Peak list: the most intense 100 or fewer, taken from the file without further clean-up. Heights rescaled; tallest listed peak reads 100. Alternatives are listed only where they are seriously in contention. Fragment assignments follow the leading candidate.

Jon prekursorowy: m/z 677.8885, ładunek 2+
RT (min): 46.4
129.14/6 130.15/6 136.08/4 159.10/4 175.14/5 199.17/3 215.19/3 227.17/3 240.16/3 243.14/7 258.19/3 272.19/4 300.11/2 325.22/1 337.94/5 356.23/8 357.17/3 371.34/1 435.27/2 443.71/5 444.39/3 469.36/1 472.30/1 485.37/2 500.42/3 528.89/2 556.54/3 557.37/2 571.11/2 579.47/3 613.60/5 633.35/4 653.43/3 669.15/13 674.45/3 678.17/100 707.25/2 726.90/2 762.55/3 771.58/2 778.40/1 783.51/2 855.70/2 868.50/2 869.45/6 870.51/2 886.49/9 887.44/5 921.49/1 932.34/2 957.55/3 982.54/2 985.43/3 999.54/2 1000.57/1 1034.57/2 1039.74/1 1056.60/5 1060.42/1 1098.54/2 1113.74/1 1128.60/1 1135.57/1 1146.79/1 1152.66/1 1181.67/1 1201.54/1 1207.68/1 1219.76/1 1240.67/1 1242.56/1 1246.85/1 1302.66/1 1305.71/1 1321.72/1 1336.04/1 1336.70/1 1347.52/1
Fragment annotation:
| m/z | ion |
|---|---|
| 175.14 | y1 +R |
| 444.39 | y3 +RI |
| 674.45 | y5 +TE |
| 337.94 | y5^2 |
| 886.49 | y7 +PD |
| 443.71 | y7^2 |
| 999.54 | y8 +L |
| 500.42 | y8^2 |
| 613.60 | y10^2 +LL |
| 243.14 | b2 +EL |
| 356.23 | b3 +L |
| 469.36 | b4 +L |
| 868.50 | y7-H2O |
| 869.45 | y7-NH3 |
| 982.54 | y8-NH3 |
| 1207.68 | y10-H2O |
| 215.19 | a2 |
| 653.43 | a6 |
| 1152.66 | a10 |
| 669.15 | precursor-H2O^2 |
| 870.51 | y7-NH3 isotope |
| 887.44 | y7 isotope |
| 1000.57 | y8 isotope |
Ranked matches: {"ELLLPDTERIR": "near certain, 99%"}
Mods: none | Monoisotopic mass: 1353.7616 Da | Mass error: +0.6 ppm | Matched intensity: 32% | Bond coverage: 7 of 10 | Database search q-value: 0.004 | Taxon: Homo sapiens | Neutral mass: 1353.762 Da | Order taken from the database: P5-D6, T7-E8, R9-I10

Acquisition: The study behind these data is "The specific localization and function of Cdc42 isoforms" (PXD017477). The specimen is from Homo sapiens. Sample conditions: strain: HEK; material: cell lysate; extract: GFP-Trap immunoprecipitation, on-bead trypsin/LysC digest; time: 2 days after transfection. Digest: trypsin. The spectra come from Orbitrap Fusion, and fragmentation was by HCD. Fragment masses are of low resolution, good to about 0.5 m/z.